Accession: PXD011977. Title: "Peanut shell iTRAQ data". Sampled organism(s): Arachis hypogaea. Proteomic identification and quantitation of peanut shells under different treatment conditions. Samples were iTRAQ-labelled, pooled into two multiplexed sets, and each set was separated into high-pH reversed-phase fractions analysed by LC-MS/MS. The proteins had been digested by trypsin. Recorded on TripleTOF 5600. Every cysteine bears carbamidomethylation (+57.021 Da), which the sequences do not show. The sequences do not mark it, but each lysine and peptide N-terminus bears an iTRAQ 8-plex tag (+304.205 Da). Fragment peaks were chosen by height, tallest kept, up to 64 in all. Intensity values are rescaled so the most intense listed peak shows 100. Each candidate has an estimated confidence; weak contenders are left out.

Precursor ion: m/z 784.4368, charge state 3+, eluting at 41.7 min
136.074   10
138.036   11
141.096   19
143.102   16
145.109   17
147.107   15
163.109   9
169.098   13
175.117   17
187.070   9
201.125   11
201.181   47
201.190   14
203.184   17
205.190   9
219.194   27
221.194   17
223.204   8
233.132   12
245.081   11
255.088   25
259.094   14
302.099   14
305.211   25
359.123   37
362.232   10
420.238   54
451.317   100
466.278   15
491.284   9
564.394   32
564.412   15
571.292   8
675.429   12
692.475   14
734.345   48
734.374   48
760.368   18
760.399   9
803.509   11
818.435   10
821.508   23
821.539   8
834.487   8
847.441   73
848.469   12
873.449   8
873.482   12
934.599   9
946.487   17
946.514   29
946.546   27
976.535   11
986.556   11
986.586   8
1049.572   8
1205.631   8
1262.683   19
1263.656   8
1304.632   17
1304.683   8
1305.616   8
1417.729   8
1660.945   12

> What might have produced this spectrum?
N[Deamidated]AGADLVGGEDLIEQIK
Certainty: confident
Competing matches: none

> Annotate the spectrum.
mz,ion
302.099,int. GED
305.211,cleaved tag
359.123,int. GGED
420.238,b1
451.317,y1
491.284,b2
564.394,y2
675.429,y3-NH3
734.374,b5
821.508,y4
847.441,b6
934.599,y5
946.514,b7
1304.632,b11
1417.729,b12

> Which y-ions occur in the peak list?
y1, y2, y4 and y5.